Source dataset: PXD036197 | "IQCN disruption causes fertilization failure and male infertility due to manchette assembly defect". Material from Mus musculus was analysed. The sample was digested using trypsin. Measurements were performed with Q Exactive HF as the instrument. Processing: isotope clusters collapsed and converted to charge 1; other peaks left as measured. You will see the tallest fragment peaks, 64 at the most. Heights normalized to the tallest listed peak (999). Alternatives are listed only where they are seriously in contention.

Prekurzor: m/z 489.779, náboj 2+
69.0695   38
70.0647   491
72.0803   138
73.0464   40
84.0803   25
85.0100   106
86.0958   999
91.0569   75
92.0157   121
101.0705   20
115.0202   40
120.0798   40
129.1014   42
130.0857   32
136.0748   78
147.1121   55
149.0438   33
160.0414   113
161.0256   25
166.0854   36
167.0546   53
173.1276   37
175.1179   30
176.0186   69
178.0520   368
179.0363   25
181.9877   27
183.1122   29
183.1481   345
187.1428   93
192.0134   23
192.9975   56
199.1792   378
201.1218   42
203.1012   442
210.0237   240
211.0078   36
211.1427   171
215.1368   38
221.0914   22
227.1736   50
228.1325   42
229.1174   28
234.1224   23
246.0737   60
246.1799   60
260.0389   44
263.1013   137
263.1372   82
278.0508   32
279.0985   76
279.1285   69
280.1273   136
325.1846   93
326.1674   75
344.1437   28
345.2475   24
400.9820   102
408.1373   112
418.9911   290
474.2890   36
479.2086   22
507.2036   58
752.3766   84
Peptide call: IIYDEVVK
Conf.: medium, 65%
Also possible: other [very low, 35%]
Measured neutral mass: 977.543 Da
Peak annotations:
147.1121  y1
246.1799  y2
345.2475  y3
474.2890  y4
752.3766  y6
227.1736  b2
129.1014  y1-H2O
130.0857  y1-NH3
199.1792  a2
344.1437  internal-DEV
408.1373  internal-YDE
507.2036  internal-YDEV
72.0803  Imm-V
84.0803  Imm-K-NH3
86.0958  Imm-L/I
136.0748  Imm-Y